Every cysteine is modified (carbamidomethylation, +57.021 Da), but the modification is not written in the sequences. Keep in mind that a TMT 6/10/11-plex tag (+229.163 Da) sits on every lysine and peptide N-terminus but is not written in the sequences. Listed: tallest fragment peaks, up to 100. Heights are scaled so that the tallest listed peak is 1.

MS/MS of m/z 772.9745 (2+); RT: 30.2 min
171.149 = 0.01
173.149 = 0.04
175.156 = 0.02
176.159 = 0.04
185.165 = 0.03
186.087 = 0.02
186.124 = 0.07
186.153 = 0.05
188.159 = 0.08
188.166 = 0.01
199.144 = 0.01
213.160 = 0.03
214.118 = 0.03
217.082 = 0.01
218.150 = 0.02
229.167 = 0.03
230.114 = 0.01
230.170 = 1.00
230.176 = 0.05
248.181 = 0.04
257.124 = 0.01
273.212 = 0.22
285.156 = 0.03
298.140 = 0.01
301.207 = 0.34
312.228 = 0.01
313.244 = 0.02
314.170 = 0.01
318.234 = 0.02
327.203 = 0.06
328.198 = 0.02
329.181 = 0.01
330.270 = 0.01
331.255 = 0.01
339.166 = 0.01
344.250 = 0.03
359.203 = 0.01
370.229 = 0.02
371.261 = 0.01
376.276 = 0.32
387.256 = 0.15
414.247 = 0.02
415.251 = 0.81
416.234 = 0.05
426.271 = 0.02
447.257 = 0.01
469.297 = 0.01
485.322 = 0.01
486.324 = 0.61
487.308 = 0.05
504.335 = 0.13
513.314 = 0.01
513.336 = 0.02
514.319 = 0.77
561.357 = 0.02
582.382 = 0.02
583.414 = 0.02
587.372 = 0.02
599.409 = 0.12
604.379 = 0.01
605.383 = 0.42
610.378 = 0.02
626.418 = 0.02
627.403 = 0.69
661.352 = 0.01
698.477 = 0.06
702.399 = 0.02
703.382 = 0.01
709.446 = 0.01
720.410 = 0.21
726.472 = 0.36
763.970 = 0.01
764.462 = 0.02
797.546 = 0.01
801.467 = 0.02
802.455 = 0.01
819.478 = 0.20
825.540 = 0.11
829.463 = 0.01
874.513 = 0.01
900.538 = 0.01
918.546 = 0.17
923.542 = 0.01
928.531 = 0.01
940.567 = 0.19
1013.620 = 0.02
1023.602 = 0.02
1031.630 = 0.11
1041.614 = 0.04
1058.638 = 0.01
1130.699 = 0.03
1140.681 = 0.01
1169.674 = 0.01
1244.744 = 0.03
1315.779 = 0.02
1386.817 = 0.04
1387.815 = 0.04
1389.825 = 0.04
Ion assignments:
  376.276 y(1)
  504.335 y(2)
  605.383 y(3)
  720.410 y(4)
  819.478 y(5)
  918.546 y(6)
  1031.630 y(7)
  1130.699 y(8)
  1244.744 y(9)
  301.207 b(1)
  415.251 b(2)
  514.319 b(3)
  627.403 b(4)
  726.472 b(5)
  825.540 b(6)
  940.567 b(7)
  1041.614 b(8)
  1169.674 b(9)
  487.308 y(2)-NH3
  587.372 y(3)-H2O
  702.399 y(4)-H2O
  703.382 y(4)-NH3
  801.467 y(5)-H2O
  802.455 y(5)-NH3
  900.538 y(6)-H2O
  1013.620 y(7)-H2O
  610.378 b(4)-NH3
  709.446 b(5)-NH3
  923.542 b(7)-NH3
  1023.602 b(8)-H2O
  273.212 a(1)
  387.256 a(2)
  486.324 a(3)
  599.409 a(4)
  698.477 a(5)
  797.546 a(6)
  763.970 precursor-H2O²⁺
  764.462 precursor-NH3²⁺
  171.149 int VV-CO
  185.165 int VI-CO
  186.124 int NV-CO
  199.144 int VV
  213.160 int VI
  214.118 int NV
  217.082 int DT
  230.114 int TQ
  312.228 int VIV
  314.170 int VVD
  327.203 int NVI
  426.271 int NVIV
  230.170 tag ion
ID: ANVIVVDTQK
Est. probability: 0.99
Modifications: only the fixed ones; Formula: C63[13C]8H123N15[15N]2O20; Precursor error: +0.3 ppm; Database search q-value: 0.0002; From protein: Long-chain-fatty-acid--CoA ligase ACSBG1 (Acsbg1, Q924N5); Protein positions: 202-211; Species: Rattus norvegicus

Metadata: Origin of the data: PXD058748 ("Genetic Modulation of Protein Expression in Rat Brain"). Sample species: Rattus norvegicus. Enzyme used for proteolysis: trypsin. MS instrument: Orbitrap Fusion | fragmentation: HCD.